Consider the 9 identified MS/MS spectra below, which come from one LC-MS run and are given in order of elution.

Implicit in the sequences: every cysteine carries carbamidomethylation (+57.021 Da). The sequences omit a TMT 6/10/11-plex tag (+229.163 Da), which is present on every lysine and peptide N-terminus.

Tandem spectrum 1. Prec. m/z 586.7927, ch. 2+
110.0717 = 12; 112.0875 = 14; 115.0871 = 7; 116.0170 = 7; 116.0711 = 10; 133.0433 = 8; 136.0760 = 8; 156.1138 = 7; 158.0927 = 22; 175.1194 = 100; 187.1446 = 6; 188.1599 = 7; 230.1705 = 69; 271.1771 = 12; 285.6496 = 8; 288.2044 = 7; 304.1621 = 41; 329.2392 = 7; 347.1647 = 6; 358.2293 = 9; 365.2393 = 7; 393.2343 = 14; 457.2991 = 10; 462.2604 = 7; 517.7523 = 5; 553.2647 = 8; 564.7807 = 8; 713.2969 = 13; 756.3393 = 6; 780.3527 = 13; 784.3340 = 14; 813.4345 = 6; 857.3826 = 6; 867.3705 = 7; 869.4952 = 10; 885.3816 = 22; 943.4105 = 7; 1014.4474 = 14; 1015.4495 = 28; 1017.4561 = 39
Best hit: YCCATLR
Chance of being right: 0.99
Elemental formula: C46[13C]4H82N13[15N]O14S2; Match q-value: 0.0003
Marked peaks:
- imm. R-17, 112.0875
- imm. C(cam), 133.0433
- imm. Y, 136.0760
- y1-17, 158.0927
- y1, 175.1194
- whole tag, 230.1705
- y2-17, 271.1771
- y2, 288.2044
- a1, 365.2393
- b1, 393.2343
- b2, 553.2647
- b3, 713.2969
- a4, 756.3393
- y6, 780.3527
- b4, 784.3340
- a5, 857.3826
- b5-18, 867.3705
- b5, 885.3816

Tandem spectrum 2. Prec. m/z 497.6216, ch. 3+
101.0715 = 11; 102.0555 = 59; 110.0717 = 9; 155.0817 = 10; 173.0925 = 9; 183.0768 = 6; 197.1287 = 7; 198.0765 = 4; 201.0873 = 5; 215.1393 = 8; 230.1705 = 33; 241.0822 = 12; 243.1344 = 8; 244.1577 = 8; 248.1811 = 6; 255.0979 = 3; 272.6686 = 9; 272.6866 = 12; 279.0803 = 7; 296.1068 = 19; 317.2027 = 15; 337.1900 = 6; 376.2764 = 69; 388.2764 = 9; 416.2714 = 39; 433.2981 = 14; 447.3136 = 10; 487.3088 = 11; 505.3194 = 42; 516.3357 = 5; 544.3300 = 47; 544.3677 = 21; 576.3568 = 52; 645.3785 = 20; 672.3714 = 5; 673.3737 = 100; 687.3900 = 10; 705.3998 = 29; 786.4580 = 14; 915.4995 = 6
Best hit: SVQELEAEK
Chance of being right: 0.99
Elemental formula: C59[13C]8H113N13[15N]2O22; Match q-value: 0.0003
Marked peaks:
- imm. Q, 101.0715
- imm. E, 102.0555
- internal EA-28, 173.0925
- internal EA-18, 183.0768
- internal EA, 201.0873
- internal EL-28, 215.1393
- whole tag, 230.1705
- internal EL, 243.1344
- y2-18^2+, 244.1577
- b1, 317.2027
- y1, 376.2764
- a2, 388.2764
- b2, 416.2714
- y2-18, 487.3088
- y2, 505.3194
- a3, 516.3357
- b3, 544.3300
- y3, 576.3568
- a4, 645.3785
- b4, 673.3737
- y4-18, 687.3900
- y4, 705.3998
- b5, 786.4580
- b6, 915.4995

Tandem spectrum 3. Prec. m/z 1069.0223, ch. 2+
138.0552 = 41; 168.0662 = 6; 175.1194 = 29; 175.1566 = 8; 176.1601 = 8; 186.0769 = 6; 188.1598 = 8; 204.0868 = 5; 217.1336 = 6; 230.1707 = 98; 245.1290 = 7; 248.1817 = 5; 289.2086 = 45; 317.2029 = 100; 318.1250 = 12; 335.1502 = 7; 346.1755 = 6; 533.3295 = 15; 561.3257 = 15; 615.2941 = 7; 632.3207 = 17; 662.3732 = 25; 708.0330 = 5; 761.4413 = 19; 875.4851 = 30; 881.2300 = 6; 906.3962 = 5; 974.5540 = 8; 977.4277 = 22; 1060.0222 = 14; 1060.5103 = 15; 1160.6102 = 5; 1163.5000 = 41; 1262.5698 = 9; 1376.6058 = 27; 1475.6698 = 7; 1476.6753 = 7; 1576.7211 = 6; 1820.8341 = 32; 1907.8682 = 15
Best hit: SPFTVNVGEACNPSLCR
Chance of being right: 0.99
Elemental formula: C87[13C]4H146N25[15N]O29S2; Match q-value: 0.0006
Marked peaks:
- y1, 175.1194
- internal PF-28, 217.1336
- whole tag, 230.1707
- internal PF, 245.1290
- a1, 289.2086
- b1, 317.2029
- y2-17, 318.1250
- y2, 335.1502
- internal PFT, 346.1755
- a3, 533.3295
- b3, 561.3257
- y5-17, 615.2941
- y5, 632.3207
- b4, 662.3732
- b5, 761.4413
- b6, 875.4851
- y7, 906.3962
- b7, 974.5540
- y8, 977.4277
- precursor-18^2+, 1060.0222
- precursor-17^2+, 1060.5103
- b9, 1160.6102
- y10, 1163.5000
- y11, 1262.5698
- y12, 1376.6058
- y13, 1475.6698
- y13 M+1, 1476.6753
- y14, 1576.7211
- y16, 1820.8341

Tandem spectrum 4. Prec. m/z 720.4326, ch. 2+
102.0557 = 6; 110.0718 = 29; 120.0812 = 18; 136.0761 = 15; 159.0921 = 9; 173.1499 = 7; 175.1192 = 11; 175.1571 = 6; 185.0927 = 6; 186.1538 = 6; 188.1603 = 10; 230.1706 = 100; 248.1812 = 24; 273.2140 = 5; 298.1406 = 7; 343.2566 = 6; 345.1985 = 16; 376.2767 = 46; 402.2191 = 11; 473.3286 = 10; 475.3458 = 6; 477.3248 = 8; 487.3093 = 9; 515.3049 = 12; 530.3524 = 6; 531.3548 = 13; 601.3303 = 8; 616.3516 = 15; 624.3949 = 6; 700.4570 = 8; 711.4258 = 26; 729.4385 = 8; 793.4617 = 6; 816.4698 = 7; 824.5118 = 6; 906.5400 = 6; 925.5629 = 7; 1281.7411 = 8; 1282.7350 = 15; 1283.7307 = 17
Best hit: DGLTISFTK
Chance of being right: 0.99
Elemental formula: C60[13C]8H112N12[15N]2O19; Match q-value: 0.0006
Marked peaks:
- imm. F, 120.0812
- whole tag, 230.1706
- b1, 345.1985
- y1, 376.2767
- b2, 402.2191
- y2, 477.3248
- a3, 487.3093
- b3, 515.3049
- b4, 616.3516
- y3, 624.3949
- y4, 711.4258
- b5, 729.4385
- b6, 816.4698
- y5, 824.5118
- y6, 925.5629

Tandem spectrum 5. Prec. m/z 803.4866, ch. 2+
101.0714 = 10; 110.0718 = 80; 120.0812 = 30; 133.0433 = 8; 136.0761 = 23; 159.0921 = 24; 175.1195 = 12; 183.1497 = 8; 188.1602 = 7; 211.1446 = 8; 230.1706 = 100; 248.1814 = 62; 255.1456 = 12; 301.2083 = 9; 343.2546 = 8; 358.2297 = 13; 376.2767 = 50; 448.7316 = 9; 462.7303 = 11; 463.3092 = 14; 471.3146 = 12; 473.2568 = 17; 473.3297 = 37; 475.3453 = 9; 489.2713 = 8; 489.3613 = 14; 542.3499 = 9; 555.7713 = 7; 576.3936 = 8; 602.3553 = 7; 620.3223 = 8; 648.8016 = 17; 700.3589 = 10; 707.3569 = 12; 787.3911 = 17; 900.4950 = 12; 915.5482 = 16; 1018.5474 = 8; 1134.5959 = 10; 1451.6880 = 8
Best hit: AGMISTVEVLK
Chance of being right: 0.90
Elemental formula: C66[13C]8H130N14[15N]2O20S; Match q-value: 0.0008
Marked peaks:
- whole tag, 230.1706
- b1, 301.2083
- b2, 358.2297
- y1, 376.2767
- b3, 489.2713
- y2, 489.3613
- b4, 602.3553
- b8, 1018.5474

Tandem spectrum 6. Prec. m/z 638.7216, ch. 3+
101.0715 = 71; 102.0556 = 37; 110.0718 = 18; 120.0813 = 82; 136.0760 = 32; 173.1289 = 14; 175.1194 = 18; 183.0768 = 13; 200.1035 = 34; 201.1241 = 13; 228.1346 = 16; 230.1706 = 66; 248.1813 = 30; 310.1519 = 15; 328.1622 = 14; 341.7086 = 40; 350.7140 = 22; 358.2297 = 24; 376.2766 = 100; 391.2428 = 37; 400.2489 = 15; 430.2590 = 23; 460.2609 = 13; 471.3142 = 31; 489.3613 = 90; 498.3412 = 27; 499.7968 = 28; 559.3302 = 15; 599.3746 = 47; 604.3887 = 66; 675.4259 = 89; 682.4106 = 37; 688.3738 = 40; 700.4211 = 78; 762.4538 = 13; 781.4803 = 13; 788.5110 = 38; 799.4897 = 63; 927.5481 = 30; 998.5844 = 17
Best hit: QLQTVQAQLADLK
Chance of being right: 0.99
Elemental formula: C79[13C]8H150N20[15N]2O25; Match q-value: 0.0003
Marked peaks:
- imm. Q, 101.0715
- internal TV-28, 173.1289
- internal QA, 200.1035
- internal TV, 201.1241
- internal VQ, 228.1346
- whole tag, 230.1706
- internal QAQ, 328.1622
- b1, 358.2297
- y1, 376.2766
- b2, 471.3142
- y2, 489.3613
- b3, 599.3746
- y3, 604.3887
- y4, 675.4259
- b4-18, 682.4106
- b4, 700.4211
- b5-18, 781.4803
- y5, 788.5110
- b5, 799.4897
- b6, 927.5481
- b7, 998.5844

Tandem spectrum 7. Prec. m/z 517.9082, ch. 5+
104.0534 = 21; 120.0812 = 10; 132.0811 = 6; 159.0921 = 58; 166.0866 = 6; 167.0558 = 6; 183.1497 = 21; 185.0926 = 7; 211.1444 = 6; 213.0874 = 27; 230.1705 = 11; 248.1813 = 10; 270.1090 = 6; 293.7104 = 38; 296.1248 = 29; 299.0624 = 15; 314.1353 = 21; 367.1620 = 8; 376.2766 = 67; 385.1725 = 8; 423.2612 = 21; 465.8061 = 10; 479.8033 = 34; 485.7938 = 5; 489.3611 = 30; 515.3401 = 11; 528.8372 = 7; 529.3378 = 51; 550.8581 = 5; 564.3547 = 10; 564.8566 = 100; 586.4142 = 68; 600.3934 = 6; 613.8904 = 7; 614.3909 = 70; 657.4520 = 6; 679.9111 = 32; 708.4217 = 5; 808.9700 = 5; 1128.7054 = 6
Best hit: KEELVAVMWAPDTAPIK
Chance of being right: 0.99
Elemental formula: C111[13C]12H200N23[15N]3O31S; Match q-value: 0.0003
Marked peaks:
- imm. M, 104.0534
- imm. W, 159.0921
- internal PI-28, 183.1497
- internal PD-28, 185.0926
- internal PI, 211.1444
- internal PD, 213.0874
- whole tag, 230.1705
- y3^2+, 293.7104
- internal PDT-18, 296.1248
- internal PDT, 314.1353
- y1, 376.2766
- internal APDT, 385.1725
- b3^2+, 423.2612
- b4^2+, 479.8033
- y7^2+, 485.7938
- y2, 489.3611
- b5^2+, 529.3378
- b6^2+, 564.8566
- y3, 586.4142
- b7^2+, 614.3909
- y4, 657.4520
- b8^2+, 679.9111
- b6, 1128.7054

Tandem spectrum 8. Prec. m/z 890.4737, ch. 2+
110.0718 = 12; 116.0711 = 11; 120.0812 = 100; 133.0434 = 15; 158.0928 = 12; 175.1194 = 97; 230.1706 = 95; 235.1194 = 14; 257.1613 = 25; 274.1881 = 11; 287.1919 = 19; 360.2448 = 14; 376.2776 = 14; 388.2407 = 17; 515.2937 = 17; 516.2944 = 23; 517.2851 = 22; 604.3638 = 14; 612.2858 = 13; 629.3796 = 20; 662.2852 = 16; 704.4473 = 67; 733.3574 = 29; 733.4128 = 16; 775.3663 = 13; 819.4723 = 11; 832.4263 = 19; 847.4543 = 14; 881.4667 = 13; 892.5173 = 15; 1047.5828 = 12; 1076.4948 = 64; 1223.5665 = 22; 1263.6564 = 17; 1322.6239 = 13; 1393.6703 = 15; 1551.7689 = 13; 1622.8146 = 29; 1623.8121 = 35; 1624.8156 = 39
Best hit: GTESEVEDFVAIVR
Chance of being right: 0.99
Elemental formula: C75[13C]4H127N18[15N]O27; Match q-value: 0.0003
Marked peaks:
- imm. F, 120.0812
- y1-17, 158.0928
- y1, 175.1194
- whole tag, 230.1706
- y2-17, 257.1613
- y2, 274.1881
- b1, 287.1919
- a2, 360.2448
- b2, 388.2407
- y9-18^2+, 515.2937
- b3, 517.2851
- y6, 704.4473
- b5, 733.3574
- y7, 819.4723
- b6, 832.4263
- precursor-18^2+, 881.4667
- y9, 1047.5828
- b8, 1076.4948
- b9, 1223.5665
- y11, 1263.6564
- b10, 1322.6239
- b11, 1393.6703

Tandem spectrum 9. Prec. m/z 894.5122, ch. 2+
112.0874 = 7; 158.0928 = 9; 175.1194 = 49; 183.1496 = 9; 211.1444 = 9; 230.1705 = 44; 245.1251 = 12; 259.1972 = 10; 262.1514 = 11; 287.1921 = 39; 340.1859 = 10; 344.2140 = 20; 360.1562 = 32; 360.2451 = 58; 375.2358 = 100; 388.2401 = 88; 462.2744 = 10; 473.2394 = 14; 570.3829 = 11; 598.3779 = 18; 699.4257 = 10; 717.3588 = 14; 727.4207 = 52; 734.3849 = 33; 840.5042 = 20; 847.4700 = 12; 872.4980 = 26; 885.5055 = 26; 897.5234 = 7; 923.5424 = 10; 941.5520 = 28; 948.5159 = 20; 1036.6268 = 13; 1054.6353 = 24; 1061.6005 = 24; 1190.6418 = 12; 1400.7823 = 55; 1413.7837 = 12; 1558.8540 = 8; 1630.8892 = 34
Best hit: GTPLEITLPFDLSR
Chance of being right: 0.99
Elemental formula: C79[13C]4H135N18[15N]O24; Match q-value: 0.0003
Marked peaks:
- imm. R-17, 112.0874
- y1-17, 158.0928
- y1, 175.1194
- internal PL-28, 183.1496
- internal PL, 211.1444
- whole tag, 230.1705
- y2-17, 245.1251
- a1, 259.1972
- y2, 262.1514
- b1, 287.1921
- internal PLE, 340.1859
- internal PFD, 360.1562
- a2, 360.2451
- y3, 375.2358
- b2, 388.2401
- y4-17, 473.2394
- a4, 570.3829
- b4, 598.3779
- a5, 699.4257
- y6-17, 717.3588
- b5, 727.4207
- y6, 734.3849
- b6, 840.5042
- y7, 847.4700
- precursor-18^2+, 885.5055
- b7-18, 923.5424
- b7, 941.5520
- y8, 948.5159
- b8-18, 1036.6268
- b8, 1054.6353
- y9, 1061.6005
- y10, 1190.6418
- y12, 1400.7823
- b11, 1413.7837

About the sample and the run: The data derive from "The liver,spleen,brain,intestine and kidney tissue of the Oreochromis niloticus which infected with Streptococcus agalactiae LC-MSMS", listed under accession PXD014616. The specimen is from Oreochromis niloticus niloticus. Recorded for this sample: fraction: 5. For digestion, trypsin was used. Acquisition: HCD on Q Exactive.